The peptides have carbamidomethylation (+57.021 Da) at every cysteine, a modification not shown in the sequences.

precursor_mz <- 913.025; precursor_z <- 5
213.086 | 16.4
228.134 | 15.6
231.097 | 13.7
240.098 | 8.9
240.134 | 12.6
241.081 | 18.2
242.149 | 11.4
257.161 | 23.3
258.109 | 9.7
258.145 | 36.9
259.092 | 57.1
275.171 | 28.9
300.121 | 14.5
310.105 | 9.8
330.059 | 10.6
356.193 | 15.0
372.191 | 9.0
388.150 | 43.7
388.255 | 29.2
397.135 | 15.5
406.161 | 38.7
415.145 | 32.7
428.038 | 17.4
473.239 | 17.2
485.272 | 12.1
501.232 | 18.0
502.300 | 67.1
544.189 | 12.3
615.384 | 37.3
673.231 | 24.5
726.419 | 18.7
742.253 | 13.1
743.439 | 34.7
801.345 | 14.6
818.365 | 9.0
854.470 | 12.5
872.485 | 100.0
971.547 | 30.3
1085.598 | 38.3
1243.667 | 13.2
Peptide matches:
- DSM(+15.99)FYATLEEAIDAAREEFLVNNPDSDEESANVEQLNIQK (0.60)
Neutral mass: 4560.089 Da
Peaks accounted for:
275.171,y2
388.255,y3
502.300,y4
615.384,y5
743.439,y6
872.485,y7
971.547,y8
1085.598,y9
1243.667,y11
257.161,y2-H2O
258.145,y2-NH3
485.272,y4-NH3
726.419,y6-NH3
854.470,y7-H2O
213.086,internal PD
228.134,internal LN
231.097,internal EE-CO
240.098,internal EQ-H2O
241.081,internal EE-H2O
242.149,internal QL
258.109,internal EQ
259.092,internal EE
300.121,internal PDS
356.193,internal QLN
372.191,internal SANV
388.150,internal EEF-H2O
406.161,internal EEF
415.145,internal PDSD
544.189,internal PDSDE
673.231,internal PDSDEE

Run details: Runs appear to be phosphoproteomic analyses (HAMMOC phosphopeptide enrichment) of Klebsiella pneumoniae and a magA-related sample. Digestion of the proteins employed trypsin.